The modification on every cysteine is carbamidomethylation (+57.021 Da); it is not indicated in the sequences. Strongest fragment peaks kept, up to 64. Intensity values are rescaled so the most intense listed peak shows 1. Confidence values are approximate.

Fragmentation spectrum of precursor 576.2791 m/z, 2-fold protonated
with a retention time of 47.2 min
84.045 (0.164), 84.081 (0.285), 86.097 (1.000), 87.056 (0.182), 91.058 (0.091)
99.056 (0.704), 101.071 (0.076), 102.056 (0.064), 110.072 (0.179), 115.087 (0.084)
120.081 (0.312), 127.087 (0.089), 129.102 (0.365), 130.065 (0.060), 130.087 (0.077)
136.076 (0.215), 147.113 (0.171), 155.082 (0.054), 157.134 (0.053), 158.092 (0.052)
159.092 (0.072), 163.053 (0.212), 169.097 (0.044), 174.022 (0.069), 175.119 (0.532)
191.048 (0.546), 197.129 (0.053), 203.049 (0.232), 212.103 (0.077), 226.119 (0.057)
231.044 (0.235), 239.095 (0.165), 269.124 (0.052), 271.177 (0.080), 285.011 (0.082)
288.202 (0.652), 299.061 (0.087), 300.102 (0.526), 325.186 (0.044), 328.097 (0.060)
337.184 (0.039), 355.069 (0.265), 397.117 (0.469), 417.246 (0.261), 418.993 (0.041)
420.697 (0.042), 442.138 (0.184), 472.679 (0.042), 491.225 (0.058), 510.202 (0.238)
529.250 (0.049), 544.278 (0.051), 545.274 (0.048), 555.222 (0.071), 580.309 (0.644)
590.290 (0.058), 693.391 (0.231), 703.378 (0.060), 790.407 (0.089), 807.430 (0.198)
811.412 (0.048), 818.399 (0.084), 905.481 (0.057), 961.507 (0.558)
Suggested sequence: [Carbamyl]-M[Oxidation]GPNIYELR, 99%
Formula: C49H78N14O16S; Calculated mass: 1150.5441 Da; Error: -0.4 ppm; Intensity explained: 52%; From protein: Protein NipSnap homolog 1 (NIPSNAP1, Q9BPW8); Protein's organism: Homo sapiens
Annotation: E-H2O immonium at 84.05, L/I immonium at 86.10, N immonium at 87.06, E immonium at 102.06, int(GP-CO) at 127.09, Y immonium at 136.08, int(GP) at 155.08, y1-NH3 at 158.09, a1 at 163.05, y1 at 175.12, b1 at 191.05, int(PN) at 212.10, int(GPN) at 269.12, y2-NH3 at 271.18, y2 at 288.20, int(PNI) at 325.19, y3 at 417.25, b4-NH3 at 442.14, precursor-CH4SO^2 at 544.28, b5-NH3 at 555.22, y4 at 580.31, y5 at 693.39, y6-NH3 at 790.41, y6 at 807.43, y8 at 961.51

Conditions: Species sampled: Homo sapiens. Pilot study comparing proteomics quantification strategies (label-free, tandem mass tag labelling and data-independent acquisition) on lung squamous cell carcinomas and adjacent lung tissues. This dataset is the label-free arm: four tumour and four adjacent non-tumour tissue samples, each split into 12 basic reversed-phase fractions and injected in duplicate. The digesting enzyme was trypsin. Fragmentation by HCD.